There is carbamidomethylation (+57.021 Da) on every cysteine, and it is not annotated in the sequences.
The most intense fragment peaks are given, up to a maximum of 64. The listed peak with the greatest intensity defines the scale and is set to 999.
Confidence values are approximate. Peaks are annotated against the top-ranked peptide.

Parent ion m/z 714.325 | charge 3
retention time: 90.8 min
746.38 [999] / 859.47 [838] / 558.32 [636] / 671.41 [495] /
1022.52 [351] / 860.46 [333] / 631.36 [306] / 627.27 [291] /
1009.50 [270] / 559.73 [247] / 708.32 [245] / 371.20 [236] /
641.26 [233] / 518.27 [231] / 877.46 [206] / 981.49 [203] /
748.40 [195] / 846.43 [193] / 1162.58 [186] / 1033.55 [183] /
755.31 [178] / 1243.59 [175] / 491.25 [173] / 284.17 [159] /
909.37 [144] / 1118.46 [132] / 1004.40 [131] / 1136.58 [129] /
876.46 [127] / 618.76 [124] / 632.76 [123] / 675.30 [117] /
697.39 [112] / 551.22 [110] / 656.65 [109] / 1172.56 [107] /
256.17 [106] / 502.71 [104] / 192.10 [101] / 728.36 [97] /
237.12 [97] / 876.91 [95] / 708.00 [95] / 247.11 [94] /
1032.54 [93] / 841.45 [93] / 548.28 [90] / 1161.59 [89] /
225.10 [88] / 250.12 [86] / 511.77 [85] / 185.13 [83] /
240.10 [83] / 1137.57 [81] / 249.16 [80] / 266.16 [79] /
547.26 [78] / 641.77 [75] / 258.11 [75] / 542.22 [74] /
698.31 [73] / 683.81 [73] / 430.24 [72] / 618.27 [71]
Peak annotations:
m/z 284.17: y2 +HK
m/z 371.20: y3 +S
m/z 518.27: y4 +F
m/z 631.36: y5 +L
m/z 746.38: y6 +D
m/z 859.47: y7 +L
m/z 430.24: y7 2+
m/z 1022.52: y8 +Y
m/z 511.77: y8 2+
m/z 1136.58: y9 +N
m/z 876.91: y14 2+
m/z 656.65: y16 3+ +SK
m/z 1004.40: b9
m/z 502.71: b9 2+
m/z 1118.46: b10 +N
m/z 559.73: b10 2+
m/z 641.26: b11 2+ +Y
m/z 755.31: b13 2+ +LD
m/z 266.16: y2-H2O
m/z 728.36: y6-H2O
m/z 841.45: y7-H2O
m/z 551.22: b10-NH3 2+
m/z 632.76: b11-NH3 2+
m/z 708.00: precursor-H2O 3+
m/z 708.32: precursor-NH3 3+
m/z 225.10: internal SH
Plausible peptides:
- GDSKKDDEENYLDLFSHK with an M+1 precursor (90%)
Mods: none; Calculated monoisotopic mass: 2138.9756 Da; Protein: KH domain-containing, RNA-binding, signal transduction-associated protein 1 (KHDRBS1, Q07666); Species: Homo sapiens; Observed mass: 2139.953 Da (M+1 peak)

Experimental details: Organism: Homo sapiens. Conditions of this sample: material: cell lysate tryptic digest; method: 1D RP UHPLC-MS/MS, 240 min gradient. Digestion was done with trypsin. Fragmentation used: HCD.